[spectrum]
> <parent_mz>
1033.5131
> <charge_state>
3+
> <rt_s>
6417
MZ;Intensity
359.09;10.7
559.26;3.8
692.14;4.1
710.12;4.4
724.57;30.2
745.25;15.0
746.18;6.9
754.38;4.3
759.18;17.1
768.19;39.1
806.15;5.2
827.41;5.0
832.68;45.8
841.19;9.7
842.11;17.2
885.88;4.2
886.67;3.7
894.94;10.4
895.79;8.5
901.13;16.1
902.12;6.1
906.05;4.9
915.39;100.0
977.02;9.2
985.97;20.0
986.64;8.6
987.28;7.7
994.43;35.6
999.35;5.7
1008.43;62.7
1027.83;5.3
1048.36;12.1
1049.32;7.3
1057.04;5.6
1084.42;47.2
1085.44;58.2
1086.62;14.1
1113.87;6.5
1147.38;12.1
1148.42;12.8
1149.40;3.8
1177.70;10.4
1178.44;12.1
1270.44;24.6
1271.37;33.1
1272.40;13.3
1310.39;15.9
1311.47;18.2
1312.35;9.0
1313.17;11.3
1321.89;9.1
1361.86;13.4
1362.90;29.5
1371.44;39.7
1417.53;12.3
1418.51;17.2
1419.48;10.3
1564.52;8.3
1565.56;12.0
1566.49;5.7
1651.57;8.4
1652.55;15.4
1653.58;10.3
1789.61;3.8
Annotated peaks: y3 +PSR (359.09), y5 +TV (559.26), y6 +W (745.25), y8 +LE (987.28), y9 +P (1084.42), y11 +FW (1417.53), y12 +F (1564.52), y13 +S (1651.57), y14²⁺ +H (894.94), b4 (692.14), b5 +N (806.15), b7 +IE (1048.36), b8 +V (1147.38), b9 +Y (1310.39), b10²⁺ +H (724.57), b11²⁺ +S (768.19), b12²⁺ +F (841.19), b13²⁺ +F (915.39), b14²⁺ +W (1008.43), b17²⁺ +PLE (1177.70), y14-H2O²⁺ (885.88), b13-H2O²⁺ (906.05), b12-H2O²⁺ or b12-NH3²⁺ (832.68), y10 or b18²⁺ (1270.44), y22²⁺ or b20-H2O²⁺ (1361.86), y6 isotope (746.18), b7 isotope (1049.32)
Candidate: [TMT6plex]-FGEENIEVYHSFFWPLEWTVPSR, 99%
Mods: a TMT 6/10/11-plex tag on the N-terminus
Formula: C146[13C]4H205N32[15N]O39
Calculated mass: 3097.5177 Da
Matched intensity: 51%
Protein: Thioredoxin reductase 1, cytoplasmic (Txnrd1, Q9JMH6)
Location: 508-530
Species: Mus musculus

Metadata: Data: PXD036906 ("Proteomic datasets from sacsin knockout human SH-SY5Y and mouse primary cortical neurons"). Sample source (organism): Mus musculus. Cleavage enzyme: trypsin. The method of fragmentation was CID. Fragment m/z values are accurate only to about 0.5.